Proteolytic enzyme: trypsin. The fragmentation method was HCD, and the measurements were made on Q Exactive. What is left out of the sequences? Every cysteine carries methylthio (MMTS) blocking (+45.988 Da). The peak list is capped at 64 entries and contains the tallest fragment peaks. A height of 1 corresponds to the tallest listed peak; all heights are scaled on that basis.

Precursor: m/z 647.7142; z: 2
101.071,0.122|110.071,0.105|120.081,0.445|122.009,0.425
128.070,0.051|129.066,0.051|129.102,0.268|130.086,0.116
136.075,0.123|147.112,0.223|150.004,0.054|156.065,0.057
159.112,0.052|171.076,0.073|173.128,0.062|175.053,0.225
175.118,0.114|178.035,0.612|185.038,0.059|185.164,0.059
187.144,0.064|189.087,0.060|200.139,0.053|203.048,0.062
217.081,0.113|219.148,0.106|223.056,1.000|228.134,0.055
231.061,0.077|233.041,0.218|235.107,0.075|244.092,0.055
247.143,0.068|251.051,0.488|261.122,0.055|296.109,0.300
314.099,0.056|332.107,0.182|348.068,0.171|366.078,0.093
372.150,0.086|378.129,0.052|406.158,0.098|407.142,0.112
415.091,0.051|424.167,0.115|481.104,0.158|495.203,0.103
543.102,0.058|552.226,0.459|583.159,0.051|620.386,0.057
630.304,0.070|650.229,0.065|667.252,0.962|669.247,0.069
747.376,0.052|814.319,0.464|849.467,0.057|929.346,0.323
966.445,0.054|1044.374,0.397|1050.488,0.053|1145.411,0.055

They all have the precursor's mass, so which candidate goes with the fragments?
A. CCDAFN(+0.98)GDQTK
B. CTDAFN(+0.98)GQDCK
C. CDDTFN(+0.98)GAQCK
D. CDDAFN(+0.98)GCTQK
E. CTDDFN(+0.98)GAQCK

E. Matched b and y fragment ions: 2 for A, 7 for B, 9 for C, 2 for D and 13 for E.

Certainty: 99%
Interpreted peaks:
immonium Q	101.071
immonium F	120.081
a1	122.009
int. GA	129.066
y1-H2O	129.102
y1-NH3	130.086
y1	147.112
int. TD-CO	189.087
int. TD	217.081
a2	223.056
int. DD	231.061
b2-H2O	233.041
int. N(+0.98)GA	244.092
b2	251.051
y2	296.109
int. TDD-H2O	314.099
int. TDD	332.107
b3-H2O	348.068
b3	366.078
int. N(+0.98)GAQ	372.150
int. DDF	378.129
y3-H2O	406.158
y3-NH3	407.142
y3	424.167
b4	481.104
y4	495.203
y5	552.226
y6-NH3	650.229
y6	667.252
y7	814.319
y8	929.346
y9	1044.374
y10	1145.411